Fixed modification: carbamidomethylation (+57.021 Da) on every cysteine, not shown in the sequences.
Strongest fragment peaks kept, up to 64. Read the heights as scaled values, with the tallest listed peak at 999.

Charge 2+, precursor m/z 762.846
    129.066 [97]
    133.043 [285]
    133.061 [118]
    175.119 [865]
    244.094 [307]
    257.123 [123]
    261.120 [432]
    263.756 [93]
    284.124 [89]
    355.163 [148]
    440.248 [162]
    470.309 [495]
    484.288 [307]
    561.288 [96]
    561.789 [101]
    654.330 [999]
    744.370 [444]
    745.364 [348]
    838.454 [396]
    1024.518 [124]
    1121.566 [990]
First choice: GADCPGEALPTGSHR
Probability correct: 99%
Mods: only the fixed ones
Chemical formula: C61H97N21O23S
Bond coverage: 7 of 14
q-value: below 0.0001
Source protein: Fmu (Sun) domain protein (Pden_2720, A1B5L0)
Residues: 291-305
Residues whose order the peaks leave open: G1-A2, G6-E7, A8-L9, P10-H14
Assignments: 129.066: b2, 133.043: imm. C(cam), 175.119: y1, 244.094: b3, 284.124: internal-PGE, 355.163: internal-PGEA, 561.288: y11^2, 561.789: y11^2+i, 654.330: y6, 838.454: y8, 1024.518: y10, 1121.566: y11

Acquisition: Derived from Paracoccus denitrificans PD1222. Recorded for this sample: strain: PD1222; material: cells; time: mid-exponential phase; extract: SDS lysate, tryptic peptides (SP3). Digestion was done with trypsin. MS used: Q Exactive.